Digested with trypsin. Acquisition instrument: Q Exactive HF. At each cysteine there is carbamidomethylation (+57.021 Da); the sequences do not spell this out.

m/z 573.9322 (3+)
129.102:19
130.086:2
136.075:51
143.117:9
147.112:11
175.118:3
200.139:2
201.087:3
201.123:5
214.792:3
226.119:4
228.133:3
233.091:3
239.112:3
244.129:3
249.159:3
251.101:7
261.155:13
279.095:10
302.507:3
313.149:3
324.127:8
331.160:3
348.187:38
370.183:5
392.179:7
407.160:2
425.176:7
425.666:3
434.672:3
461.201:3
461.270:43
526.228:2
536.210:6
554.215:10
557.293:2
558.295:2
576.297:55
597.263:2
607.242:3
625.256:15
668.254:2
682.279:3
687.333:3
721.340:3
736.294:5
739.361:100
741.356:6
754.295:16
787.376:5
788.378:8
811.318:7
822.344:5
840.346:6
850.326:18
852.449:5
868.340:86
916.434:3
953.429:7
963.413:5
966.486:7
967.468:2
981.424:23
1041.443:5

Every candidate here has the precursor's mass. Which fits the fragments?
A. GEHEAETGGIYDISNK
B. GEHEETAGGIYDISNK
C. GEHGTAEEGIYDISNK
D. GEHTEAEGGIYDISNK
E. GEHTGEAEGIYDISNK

D; GEHTEAEGGIYDISNK. The number of matched b and y ions is 15 for A, 15 for B, 14 for C, 18 for D and 15 for E.

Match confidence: 99%
Assigned peaks:
  129.102 y1-H2O+
  130.086 y1-NH3+
  136.075 immonium Y
  147.112 y1+
  201.087 int(EA)
  201.123 int(IS)
  228.133 int(GGI)
  239.112 int(HT)
  244.129 y2-NH3+
  251.101 int(YD-CO)
  261.155 y2+
  279.095 int(YD)
  324.127 b3+
  331.160 y3-NH3+
  348.187 y3+
  370.183 y6++
  392.179 int(IYD)
  425.176 b4+
  425.666 b9-H2O++
  434.672 b9++
  461.270 y4+
  526.228 a5+
  536.210 b5-H2O+
  554.215 b5+
  576.297 y5+
  597.263 a6+
  607.242 b6-H2O+
  625.256 b6+
  736.294 b7-H2O+
  739.361 y6+
  754.295 b7+
  811.318 b8+
  840.346 a9+
  850.326 b9-H2O+
  852.449 y7+
  868.340 b9+
  953.429 a10+
  963.413 b10-H2O+
  966.486 y9+
  981.424 b10+